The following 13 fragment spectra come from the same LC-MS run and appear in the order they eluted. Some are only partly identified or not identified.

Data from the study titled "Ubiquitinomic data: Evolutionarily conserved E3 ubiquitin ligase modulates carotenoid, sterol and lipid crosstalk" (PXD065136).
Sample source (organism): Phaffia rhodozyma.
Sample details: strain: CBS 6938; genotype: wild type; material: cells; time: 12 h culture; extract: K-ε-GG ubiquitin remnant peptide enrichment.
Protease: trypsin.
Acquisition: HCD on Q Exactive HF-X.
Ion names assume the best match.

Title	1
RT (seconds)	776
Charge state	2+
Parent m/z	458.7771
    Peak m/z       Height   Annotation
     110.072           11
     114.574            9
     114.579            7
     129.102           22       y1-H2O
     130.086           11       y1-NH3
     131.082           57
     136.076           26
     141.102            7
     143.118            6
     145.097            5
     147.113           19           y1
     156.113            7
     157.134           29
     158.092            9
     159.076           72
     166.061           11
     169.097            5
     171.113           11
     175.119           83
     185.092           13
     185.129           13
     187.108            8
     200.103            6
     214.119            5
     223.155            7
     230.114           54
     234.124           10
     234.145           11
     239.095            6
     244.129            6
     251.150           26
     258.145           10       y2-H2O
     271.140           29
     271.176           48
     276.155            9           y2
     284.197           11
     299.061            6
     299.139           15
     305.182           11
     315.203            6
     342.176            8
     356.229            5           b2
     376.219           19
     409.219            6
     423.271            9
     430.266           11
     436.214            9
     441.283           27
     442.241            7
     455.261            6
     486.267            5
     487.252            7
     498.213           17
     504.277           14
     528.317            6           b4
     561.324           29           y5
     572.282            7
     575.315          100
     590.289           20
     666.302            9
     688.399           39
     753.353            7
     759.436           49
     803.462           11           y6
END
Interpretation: IK[+114.0429]TAIEK
Confidence: 0.80
Runners-up: other (prob. 0.20)

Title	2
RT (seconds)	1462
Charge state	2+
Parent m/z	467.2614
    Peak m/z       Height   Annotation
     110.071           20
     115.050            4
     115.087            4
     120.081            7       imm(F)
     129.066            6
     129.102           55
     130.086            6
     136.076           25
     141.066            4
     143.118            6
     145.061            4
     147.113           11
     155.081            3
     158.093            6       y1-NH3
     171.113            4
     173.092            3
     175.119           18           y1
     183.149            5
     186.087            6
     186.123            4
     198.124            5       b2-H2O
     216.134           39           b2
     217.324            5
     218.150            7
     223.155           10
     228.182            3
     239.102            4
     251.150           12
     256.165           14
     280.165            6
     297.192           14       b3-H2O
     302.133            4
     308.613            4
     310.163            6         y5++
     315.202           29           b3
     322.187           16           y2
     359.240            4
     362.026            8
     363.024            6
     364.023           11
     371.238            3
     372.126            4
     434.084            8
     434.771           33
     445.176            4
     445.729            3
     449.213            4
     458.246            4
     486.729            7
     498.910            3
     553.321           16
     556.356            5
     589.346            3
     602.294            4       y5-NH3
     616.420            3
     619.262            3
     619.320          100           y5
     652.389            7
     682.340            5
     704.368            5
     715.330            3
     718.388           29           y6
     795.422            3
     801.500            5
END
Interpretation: SKVPAEFR
Confidence: 0.40
Runners-up: other (prob. 0.60)

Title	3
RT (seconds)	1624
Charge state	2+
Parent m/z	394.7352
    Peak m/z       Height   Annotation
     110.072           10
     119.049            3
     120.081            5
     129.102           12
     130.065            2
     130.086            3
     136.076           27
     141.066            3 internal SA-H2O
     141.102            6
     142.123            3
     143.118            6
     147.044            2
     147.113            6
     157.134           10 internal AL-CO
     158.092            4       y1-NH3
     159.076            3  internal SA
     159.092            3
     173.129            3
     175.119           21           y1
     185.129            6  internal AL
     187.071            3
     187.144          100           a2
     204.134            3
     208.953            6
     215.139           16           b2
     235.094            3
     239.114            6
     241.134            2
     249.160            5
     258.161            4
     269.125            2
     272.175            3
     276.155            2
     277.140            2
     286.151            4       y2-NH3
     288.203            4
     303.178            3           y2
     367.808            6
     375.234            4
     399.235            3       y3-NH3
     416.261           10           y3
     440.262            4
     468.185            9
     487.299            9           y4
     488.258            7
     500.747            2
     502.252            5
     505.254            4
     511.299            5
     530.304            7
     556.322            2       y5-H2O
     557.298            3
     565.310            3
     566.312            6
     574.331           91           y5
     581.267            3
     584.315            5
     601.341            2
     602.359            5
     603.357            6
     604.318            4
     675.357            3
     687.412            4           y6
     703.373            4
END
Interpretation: TLSALQR
Confidence: 0.95
Elemental formula: C33H61N11O11
Intensity explained: 55%
Cleavages seen: 6 of 6

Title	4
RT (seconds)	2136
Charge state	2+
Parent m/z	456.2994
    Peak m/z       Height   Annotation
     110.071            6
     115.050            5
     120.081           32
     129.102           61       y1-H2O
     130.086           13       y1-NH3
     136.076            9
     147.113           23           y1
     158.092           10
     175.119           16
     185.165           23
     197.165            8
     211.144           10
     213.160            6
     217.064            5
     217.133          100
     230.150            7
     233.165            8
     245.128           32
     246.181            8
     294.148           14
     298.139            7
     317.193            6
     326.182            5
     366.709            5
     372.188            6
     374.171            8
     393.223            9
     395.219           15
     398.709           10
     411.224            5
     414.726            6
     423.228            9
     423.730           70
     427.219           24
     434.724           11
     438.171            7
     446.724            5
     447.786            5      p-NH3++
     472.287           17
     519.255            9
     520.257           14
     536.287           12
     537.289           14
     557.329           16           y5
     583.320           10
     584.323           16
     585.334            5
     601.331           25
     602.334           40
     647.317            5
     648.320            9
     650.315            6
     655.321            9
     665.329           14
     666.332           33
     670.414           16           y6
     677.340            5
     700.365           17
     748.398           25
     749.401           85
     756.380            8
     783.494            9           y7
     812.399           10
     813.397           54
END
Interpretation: KILPEALK
Confidence: 0.85
Runners-up: other (prob. 0.15)
Elemental formula: C43H78N10O11
Intensity explained: 13%
Cleavages seen: 4 of 7

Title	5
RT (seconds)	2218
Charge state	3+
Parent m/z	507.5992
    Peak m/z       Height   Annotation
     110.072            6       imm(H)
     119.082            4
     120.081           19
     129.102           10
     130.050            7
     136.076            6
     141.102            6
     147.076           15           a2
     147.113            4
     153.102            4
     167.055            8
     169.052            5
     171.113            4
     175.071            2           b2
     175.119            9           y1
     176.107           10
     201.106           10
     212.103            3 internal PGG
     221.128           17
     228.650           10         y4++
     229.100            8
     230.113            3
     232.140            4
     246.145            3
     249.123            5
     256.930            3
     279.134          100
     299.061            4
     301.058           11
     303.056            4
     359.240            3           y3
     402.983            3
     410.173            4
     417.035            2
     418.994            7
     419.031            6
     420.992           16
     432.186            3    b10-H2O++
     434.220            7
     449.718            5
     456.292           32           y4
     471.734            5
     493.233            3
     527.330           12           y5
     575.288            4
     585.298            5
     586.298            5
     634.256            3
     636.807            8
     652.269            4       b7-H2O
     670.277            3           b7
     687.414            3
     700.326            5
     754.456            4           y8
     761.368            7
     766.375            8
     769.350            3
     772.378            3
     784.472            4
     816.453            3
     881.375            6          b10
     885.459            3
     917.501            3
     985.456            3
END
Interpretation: SSPHSSSPGGLAPALR
Confidence: 0.98
Elemental formula: C64H105N21O22
Intensity explained: 22%
Cleavages seen: 8 of 15

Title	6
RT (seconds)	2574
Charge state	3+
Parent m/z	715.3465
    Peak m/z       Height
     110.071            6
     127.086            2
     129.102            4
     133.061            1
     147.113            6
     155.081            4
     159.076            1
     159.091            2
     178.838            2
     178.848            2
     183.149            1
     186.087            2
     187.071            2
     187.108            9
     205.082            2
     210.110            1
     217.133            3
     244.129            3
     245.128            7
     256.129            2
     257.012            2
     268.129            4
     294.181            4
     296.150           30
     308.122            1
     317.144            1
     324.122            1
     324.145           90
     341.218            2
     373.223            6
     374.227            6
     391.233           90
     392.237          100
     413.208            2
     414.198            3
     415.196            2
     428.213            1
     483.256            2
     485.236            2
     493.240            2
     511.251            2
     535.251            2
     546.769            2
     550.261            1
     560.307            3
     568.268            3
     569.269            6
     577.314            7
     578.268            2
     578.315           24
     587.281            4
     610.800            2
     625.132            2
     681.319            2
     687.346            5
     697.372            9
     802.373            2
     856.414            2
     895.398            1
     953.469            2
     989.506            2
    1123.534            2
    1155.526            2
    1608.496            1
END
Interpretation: no peptide assigned

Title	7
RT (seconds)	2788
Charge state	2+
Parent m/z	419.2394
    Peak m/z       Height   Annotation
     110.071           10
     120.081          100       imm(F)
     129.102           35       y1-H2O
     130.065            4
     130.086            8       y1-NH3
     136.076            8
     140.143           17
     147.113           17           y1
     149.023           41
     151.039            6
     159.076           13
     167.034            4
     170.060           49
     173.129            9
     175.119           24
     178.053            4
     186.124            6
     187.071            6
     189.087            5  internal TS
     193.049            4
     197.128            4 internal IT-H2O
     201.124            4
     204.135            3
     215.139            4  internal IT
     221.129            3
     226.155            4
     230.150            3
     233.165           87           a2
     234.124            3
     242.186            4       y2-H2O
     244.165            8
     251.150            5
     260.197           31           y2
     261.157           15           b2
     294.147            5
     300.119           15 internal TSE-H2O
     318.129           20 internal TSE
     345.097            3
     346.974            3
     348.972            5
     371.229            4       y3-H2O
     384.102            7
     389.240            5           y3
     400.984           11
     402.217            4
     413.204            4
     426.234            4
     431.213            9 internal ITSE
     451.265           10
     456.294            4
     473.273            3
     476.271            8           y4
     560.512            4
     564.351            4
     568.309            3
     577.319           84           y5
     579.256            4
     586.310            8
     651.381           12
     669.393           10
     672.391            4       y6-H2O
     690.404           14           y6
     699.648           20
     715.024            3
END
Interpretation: FITSELK
Confidence: 0.95
Elemental formula: C39H64N8O12
Intensity explained: 56%
Cleavages seen: 6 of 6

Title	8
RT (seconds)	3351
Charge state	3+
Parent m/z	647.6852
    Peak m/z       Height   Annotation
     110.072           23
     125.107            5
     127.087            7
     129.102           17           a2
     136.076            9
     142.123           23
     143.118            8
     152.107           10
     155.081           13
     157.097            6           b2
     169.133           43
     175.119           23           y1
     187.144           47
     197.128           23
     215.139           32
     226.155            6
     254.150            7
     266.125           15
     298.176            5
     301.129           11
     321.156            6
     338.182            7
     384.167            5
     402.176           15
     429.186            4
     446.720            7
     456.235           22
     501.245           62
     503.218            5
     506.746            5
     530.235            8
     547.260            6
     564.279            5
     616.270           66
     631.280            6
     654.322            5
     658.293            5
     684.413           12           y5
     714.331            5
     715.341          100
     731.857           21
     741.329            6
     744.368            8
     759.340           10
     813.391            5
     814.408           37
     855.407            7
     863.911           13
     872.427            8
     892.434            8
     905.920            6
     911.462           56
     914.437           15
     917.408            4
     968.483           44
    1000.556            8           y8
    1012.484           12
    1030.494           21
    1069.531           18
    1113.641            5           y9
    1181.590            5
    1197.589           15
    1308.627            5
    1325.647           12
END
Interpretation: GVSENELVITSQPK[+114.0429]AVR
Confidence: 0.45
Runners-up: other (prob. 0.55)
Apparently also in the isolation window: LTTYHQQTGPVVDYYR, charge 3, m/z 647.66; its peaks: 215.139 b2, 338.182 y2, 501.245 y3, 616.270 y4, 715.341 y5, 744.368 b6, 814.408 y6, 872.427 b7, 911.462 y7, 968.483 y8, 1030.494 b9, 1069.531 y9, 1197.589 y10, 1325.647 y11

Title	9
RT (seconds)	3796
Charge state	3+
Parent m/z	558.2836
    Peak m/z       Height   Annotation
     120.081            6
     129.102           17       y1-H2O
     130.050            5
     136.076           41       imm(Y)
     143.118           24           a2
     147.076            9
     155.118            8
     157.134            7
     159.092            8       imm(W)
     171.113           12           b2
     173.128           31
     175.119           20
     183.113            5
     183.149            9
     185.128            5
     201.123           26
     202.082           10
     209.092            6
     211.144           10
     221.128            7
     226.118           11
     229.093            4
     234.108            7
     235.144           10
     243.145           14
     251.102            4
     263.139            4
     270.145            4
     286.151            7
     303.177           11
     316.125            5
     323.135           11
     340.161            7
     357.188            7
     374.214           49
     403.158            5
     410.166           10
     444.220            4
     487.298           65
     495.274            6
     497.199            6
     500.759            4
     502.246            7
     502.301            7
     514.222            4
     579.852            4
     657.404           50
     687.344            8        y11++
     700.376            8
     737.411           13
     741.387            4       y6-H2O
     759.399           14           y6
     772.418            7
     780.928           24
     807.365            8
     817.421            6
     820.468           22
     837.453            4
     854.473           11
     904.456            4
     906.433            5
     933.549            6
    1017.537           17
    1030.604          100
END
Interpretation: GIEPPAYWPSK[+114.0429]EGK
Confidence: 0.30
Runners-up: GIEPPAYWPSKEGK[+114.0429] (prob. 0.25); other (prob. 0.45)
Localization is not certain.
Apparently also in the isolation window: LSSNNKPLYVALAQR, charge 3, m/z 558.65; its peaks: 175.119 y1, 201.123 b2, 303.177 y2, 374.214 y3, 487.298 y4, 657.404 y6, 820.468 y7, 854.473 b8, 933.549 y8, 1017.537 b9, 1030.604 y9

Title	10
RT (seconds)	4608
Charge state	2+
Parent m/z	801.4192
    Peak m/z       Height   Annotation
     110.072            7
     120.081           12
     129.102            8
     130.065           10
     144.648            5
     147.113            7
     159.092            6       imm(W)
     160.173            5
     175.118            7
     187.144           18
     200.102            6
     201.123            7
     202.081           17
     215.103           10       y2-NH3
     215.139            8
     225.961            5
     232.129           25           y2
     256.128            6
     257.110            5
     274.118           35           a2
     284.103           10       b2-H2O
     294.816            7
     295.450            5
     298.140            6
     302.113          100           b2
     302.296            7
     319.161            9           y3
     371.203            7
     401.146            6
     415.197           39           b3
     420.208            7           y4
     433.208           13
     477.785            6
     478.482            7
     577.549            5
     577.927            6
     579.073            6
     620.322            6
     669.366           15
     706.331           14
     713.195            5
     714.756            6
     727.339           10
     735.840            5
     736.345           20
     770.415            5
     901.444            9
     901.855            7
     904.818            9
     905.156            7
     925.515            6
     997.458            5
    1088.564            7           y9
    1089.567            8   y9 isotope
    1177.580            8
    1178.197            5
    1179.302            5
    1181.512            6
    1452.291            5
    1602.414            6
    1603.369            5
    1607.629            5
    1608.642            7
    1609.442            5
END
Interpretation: DWIVK[+114.0429]QAQVTSNV
Confidence: 0.80
Runners-up: other (prob. 0.20)

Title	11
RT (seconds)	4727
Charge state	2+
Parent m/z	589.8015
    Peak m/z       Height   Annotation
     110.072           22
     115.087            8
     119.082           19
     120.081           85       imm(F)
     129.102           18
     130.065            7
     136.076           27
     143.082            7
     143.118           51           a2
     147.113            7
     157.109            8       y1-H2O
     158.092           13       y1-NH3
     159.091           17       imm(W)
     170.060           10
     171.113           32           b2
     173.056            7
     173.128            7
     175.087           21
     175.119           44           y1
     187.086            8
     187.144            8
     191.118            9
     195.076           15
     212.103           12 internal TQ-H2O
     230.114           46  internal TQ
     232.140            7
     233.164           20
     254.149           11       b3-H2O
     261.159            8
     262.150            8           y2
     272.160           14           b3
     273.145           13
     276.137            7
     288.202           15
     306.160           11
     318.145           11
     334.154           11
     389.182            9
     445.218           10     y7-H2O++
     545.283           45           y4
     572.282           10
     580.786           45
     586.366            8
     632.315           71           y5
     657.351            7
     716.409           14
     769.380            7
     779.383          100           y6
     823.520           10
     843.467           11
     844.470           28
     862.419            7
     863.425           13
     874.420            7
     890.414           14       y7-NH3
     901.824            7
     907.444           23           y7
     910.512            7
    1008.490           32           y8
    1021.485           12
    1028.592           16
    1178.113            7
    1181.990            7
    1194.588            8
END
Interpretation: GITQFSPWSR
Confidence: 0.99
Elemental formula: C54H79N15O15
Intensity explained: 54%
Cleavages seen: 7 of 9

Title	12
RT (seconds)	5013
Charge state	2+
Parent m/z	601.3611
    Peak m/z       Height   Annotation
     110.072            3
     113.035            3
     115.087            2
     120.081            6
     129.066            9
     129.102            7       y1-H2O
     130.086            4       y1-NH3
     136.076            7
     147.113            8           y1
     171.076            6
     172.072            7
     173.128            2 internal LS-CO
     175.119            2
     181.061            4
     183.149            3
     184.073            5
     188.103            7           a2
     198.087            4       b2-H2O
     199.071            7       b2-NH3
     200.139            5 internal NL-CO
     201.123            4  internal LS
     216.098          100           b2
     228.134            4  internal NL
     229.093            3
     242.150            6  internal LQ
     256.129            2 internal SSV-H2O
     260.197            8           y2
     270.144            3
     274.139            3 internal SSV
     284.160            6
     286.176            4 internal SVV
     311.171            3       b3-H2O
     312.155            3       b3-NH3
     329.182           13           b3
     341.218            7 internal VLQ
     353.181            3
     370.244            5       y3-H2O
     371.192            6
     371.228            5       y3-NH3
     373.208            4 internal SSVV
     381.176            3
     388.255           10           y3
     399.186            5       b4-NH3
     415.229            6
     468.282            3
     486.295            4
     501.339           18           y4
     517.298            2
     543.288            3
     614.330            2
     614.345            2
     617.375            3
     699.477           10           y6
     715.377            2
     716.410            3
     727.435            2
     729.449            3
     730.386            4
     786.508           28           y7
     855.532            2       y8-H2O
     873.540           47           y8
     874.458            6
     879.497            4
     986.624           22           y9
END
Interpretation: TNLSSVVLQLK
Confidence: 0.99
Elemental formula: C53H96N14O17
Intensity explained: 73%
Cleavages seen: 8 of 10

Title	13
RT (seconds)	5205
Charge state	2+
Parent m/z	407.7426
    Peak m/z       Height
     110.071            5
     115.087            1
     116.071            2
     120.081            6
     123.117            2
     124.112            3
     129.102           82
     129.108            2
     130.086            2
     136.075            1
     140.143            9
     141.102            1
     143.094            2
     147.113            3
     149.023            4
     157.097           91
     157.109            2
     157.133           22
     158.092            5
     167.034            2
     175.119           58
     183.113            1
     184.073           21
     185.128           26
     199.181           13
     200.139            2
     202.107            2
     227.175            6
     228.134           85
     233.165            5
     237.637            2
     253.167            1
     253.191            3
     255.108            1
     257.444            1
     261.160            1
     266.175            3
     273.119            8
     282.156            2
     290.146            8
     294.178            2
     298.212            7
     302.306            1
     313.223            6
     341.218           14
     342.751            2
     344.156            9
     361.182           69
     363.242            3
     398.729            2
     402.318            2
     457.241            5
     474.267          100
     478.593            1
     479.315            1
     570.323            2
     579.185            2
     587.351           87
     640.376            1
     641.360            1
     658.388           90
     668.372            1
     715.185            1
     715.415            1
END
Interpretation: unassigned